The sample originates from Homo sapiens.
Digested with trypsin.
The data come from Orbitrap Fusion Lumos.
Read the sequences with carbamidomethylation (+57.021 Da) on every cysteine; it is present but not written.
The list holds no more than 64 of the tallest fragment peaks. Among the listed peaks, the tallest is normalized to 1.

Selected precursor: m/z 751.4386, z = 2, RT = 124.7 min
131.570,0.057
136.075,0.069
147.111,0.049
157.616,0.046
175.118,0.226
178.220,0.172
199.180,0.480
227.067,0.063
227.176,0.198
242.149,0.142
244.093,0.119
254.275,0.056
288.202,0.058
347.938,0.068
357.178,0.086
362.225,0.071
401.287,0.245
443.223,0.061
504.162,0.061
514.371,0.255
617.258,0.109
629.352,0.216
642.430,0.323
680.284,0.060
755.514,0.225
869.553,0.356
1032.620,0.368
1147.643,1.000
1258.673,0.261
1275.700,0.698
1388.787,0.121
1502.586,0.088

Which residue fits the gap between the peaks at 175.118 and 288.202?
They sit 113.084 apart, and that matches leucine or isoleucine (L/I) (residue mass 113.084).

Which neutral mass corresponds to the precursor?
Computed: 1500.863 Da. Method: (m/z − 1.00728) × 2.

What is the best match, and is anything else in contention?
1. ILQDYNLQILLR	0.99

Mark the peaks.
136.075: immonium Y | 175.118: y1 | 199.180: a2 | 227.176: b2 | 242.149: internal-LQ | 244.093: internal-QD | 288.202: y2 | 357.178: internal-LQD | 401.287: y3 | 514.371: y4 | 629.352: y10-H2O^2 | 642.430: y5 | 755.514: y6 | 869.553: y7 | 1032.620: y8 | 1147.643: y9 | 1258.673: y10-NH3 | 1275.700: y10 | 1388.787: y11

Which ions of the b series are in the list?
b2.

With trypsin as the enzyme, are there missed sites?
Missed sites: 0.